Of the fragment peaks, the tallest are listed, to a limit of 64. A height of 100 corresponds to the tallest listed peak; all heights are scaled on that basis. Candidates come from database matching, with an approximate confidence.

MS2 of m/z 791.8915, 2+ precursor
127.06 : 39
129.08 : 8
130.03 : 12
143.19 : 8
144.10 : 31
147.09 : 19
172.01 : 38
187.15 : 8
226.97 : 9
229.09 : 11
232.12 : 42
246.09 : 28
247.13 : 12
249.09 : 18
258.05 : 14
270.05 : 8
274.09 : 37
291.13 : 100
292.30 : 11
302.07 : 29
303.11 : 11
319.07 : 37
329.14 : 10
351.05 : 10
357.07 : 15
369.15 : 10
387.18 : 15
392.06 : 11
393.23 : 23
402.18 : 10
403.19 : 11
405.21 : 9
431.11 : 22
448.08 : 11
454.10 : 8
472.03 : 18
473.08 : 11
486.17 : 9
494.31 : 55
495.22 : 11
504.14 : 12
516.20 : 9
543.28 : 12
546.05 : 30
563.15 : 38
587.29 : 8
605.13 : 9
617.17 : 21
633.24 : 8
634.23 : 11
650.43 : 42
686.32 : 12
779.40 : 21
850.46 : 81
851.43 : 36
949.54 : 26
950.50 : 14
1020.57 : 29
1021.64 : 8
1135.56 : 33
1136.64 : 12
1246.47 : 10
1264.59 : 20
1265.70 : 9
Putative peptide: [Carbamidomethyl]-NFEDAVAEGVTFVK
Estimated confidence: 0.65
Measured neutral mass: 1581.768 Da
Marked peaks:
129.08: y1-H2O
130.03: y1-NH3
144.10: a1
147.09: y1
172.01: b1
229.09: y2-NH3
246.09: y2
291.13: a2
302.07: b2-NH3
319.07: b2
393.23: y3
431.11: b3-NH3
448.08: b3
494.31: y4
495.22: y4 M+1
563.15: b4
617.17: b5-NH3
633.24: y6-NH3
634.23: b5
650.43: y6
779.40: y7
850.46: y8
851.43: y8 M+1
949.54: y9
950.50: y9 M+1
1020.57: y10
1021.64: y10 M+1
1135.56: y11
1136.64: y11 M+1
1264.59: y12
1265.70: y12 M+1

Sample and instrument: Proteolysis was carried out with trypsin. Fragmentation: HCD. Fragment masses are of low resolution, good to about 0.5 m/z.